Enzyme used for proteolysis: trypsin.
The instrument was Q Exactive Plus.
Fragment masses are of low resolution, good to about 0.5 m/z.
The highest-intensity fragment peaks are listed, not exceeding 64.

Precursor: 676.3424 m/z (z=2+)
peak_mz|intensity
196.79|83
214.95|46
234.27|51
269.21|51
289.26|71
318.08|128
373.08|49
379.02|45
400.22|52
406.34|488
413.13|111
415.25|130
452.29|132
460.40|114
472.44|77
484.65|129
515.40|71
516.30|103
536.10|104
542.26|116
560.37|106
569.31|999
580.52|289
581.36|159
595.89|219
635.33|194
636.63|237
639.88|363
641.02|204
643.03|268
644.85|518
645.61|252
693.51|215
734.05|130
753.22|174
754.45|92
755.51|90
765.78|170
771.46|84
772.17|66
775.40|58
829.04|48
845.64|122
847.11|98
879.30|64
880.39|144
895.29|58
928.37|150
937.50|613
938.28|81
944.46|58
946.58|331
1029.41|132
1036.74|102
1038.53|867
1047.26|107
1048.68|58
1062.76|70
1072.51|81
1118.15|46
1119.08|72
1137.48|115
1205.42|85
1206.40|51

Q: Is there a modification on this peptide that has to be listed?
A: Yes. Mods: oxidation on M7.

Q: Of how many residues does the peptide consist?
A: Number of residues: 13.

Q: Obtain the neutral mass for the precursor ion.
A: 1350.670 Da; that is (m/z − 1.00728) times 2.

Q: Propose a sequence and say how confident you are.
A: DVVTGDM(ox)IVTASK
Chance of being right: 0.99
Other contenders: none found

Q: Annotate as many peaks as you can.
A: 214.95 b2, 234.27 y2, 406.34 y4, 415.25 b4, 472.44 b5, 569.31 y11 2+ or b6-H2O, 880.39 y8, 928.37 b9-H2O, 937.50 y9, 946.58 b9, 1029.41 b10-H2O, 1038.53 y10, 1137.48 y11, 1205.42 b12, 1206.40 b12 isotope